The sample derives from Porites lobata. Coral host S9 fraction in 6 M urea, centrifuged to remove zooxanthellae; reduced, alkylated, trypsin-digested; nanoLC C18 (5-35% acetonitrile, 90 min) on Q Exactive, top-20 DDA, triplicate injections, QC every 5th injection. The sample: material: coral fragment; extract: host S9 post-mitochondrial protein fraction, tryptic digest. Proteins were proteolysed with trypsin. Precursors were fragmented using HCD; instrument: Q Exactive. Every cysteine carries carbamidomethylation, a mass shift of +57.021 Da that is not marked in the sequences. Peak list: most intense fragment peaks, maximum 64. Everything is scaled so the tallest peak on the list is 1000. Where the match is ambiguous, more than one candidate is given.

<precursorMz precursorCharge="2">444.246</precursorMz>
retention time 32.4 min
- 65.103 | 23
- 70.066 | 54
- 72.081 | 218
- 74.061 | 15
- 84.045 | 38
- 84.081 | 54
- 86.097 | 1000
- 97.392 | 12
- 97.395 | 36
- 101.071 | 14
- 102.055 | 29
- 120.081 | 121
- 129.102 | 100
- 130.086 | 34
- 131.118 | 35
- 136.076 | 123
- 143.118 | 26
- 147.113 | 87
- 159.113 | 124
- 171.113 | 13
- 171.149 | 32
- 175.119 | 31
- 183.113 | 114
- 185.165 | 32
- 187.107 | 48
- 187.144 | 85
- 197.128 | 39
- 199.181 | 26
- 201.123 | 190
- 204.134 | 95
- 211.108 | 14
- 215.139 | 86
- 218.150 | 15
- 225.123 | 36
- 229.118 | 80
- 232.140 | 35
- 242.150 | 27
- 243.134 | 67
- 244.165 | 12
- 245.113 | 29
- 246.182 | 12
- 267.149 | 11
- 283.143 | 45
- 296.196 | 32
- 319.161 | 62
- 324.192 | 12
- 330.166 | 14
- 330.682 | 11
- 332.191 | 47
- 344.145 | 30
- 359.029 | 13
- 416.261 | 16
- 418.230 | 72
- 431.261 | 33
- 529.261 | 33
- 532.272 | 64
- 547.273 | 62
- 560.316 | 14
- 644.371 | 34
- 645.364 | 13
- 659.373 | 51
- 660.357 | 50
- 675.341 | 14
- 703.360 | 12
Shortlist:
1. LDDIVGQK [65%]
2. ELVDNLGK [10%]
3. LDDLNLGK [5%]
4. other [20%]
Measured neutral mass: 886.477 Da
Marked peaks under the best match: 72.081 [V immonium] | 84.045 [Q-NH3 immonium] | 84.081 [K-NH3 immonium] | 86.097 [L/I immonium] | 101.071 [Q immonium] | 129.102 [y1-H2O] | 130.086 [y1-NH3] | 147.113 [y1] | 201.123 [a2] | 211.108 [b2-H2O] | 229.118 [b2] | 332.191 [y3] | 344.145 [b3] | 431.261 [y4] | 659.373 [y6]